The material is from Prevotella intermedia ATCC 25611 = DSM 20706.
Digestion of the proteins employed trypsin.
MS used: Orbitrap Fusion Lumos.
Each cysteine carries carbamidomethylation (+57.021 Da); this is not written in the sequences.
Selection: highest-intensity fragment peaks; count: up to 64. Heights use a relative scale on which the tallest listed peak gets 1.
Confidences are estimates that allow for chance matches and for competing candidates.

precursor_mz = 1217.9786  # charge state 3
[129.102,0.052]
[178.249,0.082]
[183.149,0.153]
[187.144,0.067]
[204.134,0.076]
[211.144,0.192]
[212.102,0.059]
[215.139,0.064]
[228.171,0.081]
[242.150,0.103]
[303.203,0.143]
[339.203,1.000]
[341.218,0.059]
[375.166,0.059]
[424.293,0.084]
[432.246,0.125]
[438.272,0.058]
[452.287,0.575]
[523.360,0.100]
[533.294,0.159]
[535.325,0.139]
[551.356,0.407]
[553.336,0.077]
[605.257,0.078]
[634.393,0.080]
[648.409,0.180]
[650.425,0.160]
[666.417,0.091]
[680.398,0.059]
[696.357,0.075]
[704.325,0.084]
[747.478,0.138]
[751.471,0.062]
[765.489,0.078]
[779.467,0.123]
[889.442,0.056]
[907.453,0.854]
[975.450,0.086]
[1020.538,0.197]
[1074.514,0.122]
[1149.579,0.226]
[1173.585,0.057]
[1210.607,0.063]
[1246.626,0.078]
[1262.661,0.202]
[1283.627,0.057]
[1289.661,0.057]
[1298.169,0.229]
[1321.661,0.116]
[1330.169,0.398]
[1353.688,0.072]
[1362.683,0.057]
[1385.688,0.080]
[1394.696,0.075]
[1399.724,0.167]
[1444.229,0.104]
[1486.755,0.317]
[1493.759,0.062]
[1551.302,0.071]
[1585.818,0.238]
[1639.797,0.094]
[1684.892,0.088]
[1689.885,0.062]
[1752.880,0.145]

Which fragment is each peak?
204.134: y2, 303.203: y3, 432.246: y4, 533.294: y5, 696.357: y6, 907.453: y8, 1020.538: y9, 1149.579: y10, 1262.661: y11, 1399.724: y12, 1486.755: y13, 1585.818: y14, 1684.892: y15, 1210.607: y22²⁺, 1330.169: y25²⁺, 1394.696: y26²⁺, 1444.229: y27²⁺, 1493.759: y28²⁺, 215.139: b2, 553.336: b5, 666.417: b6, 765.489: b7, 129.102: y1-H2O, 889.442: y8-H2O, 1173.585: y21-NH3²⁺, 1298.169: y25-CH4SO²⁺, 1321.661: y25-NH3²⁺, 1362.683: y26-CH4SO²⁺, 1385.688: y26-H2O²⁺, 535.325: b5-H2O, 648.409: b6-H2O, 747.478: b7-H2O, 187.144: a2, 183.149: internal-LP-CO, 211.144: internal-LP, 212.102: internal-PN, 242.150: internal-LQ, 339.203: internal-PLQ, 341.218: internal-QLV, 375.166: internal-PNY, 452.287: internal-LPLQ, 551.356: internal-PLQLV, 605.257: internal-PNYTE, 650.425: internal-PLQLVV, 704.325: internal-PNYTEV

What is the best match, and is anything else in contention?
TLPLQLVVEPAAGTTM(ox)SELVVSHIELPNYTEVGK (prob. 0.99)

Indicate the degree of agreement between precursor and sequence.
Calculated m/z: 1217.9778; error: +0.6 ppm.

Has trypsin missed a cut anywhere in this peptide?
Count: 0.